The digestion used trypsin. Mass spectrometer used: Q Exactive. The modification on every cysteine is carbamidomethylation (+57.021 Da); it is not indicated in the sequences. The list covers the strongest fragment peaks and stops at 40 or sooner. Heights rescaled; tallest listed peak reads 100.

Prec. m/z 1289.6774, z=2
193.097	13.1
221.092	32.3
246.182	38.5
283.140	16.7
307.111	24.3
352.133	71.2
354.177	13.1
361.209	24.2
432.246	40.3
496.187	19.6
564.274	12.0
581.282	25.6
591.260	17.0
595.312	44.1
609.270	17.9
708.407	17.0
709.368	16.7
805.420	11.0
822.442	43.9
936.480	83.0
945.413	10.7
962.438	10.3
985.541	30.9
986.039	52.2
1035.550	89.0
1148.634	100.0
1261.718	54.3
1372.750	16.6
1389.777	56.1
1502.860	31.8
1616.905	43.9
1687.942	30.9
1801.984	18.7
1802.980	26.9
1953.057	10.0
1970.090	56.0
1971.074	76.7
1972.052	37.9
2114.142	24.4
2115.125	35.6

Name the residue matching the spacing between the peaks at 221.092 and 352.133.
Between the peaks lies a gap of 131.041, matching methionine (M), for which the residue mass is 131.040.

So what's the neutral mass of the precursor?
2577.340 Da, where the mass equals 2 times (m/z − 1.00728).

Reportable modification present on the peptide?
No, none to report.

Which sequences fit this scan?
GYMIGSPANANLQIIVNNLYADVK - 0.99

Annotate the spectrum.
ion	m/z
y2	246.18
y3	361.21
y4	432.25
y5	595.31
y7	822.44
y8	936.48
y9	1035.55
y10	1148.63
y11	1261.72
y12	1389.78
y13	1502.86
y14	1616.91
y15	1687.94
y16	1801.98
y18	1970.09
y18^2	985.54
y20	2114.14
b2	221.09
b3	352.13
b6	609.27
b10	962.44
y12-NH3	1372.75
y18-NH3	1953.06
b6-H2O	591.26
b10-NH3	945.41
a2	193.10
a6	581.28
internal PAN	283.14
internal PANA	354.18
y18^2 iso1	986.04
y16 iso1	1802.98
y18 iso1	1971.07
y18 iso2	1972.05
y20 iso1	2115.13

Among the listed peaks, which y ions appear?
y2, y3, y4, y5, y7, y8, y9, y10, y11, y12, y13, y14, y15, y16, y18 and y20.

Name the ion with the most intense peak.
The peak at m/z 1148.634 is y10: the last 10 residues (IVNNLYADVK), charge 1+.